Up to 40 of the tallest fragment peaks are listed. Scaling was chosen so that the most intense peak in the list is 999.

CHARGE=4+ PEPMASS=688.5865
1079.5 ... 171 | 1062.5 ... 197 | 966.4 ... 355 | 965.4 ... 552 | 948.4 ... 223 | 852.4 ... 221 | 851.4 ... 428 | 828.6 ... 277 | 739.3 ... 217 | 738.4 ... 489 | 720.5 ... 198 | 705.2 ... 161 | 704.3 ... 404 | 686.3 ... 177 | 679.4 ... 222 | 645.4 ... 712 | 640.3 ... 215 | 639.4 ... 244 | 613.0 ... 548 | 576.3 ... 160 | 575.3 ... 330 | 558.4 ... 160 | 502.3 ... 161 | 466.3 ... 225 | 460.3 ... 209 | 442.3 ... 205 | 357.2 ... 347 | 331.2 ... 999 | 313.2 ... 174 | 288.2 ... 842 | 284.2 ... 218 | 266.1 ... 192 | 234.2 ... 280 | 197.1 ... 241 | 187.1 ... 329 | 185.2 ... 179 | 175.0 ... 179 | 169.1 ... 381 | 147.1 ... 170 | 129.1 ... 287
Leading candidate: VTRPNTS(+79.97)PEKPVSVTINFEDEPSK (leaning) / VTRPNT(+79.97)SPEKPVSVTINFEDEPSK (doubtful) / VTRPNTSPEKPVS(+79.97)VTINFEDEPSK (doubtful)
The site of the modification is ambiguous.
Fragment ions, assuming the first: y1-18 129.1, y1 147.1, y2 234.2, y5^2 288.2, y3-18 313.2, y3 331.2, b3 357.2, y4-18 442.3, y4 460.3, y5 575.3, y5 13C 576.3, y17^3 639.4, y6-18 686.3, y6 704.3, y6 13C 705.2, b15-18^2 828.6, y7 851.4, y7 13C 852.4, y8-17 948.4, y8 965.4, y8 13C 966.4, b9 1062.5

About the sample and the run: The material is from Mus musculus. MS instrument: Orbitrap Fusion Lumos. The fragment scans are low resolution (about ±0.5 m/z).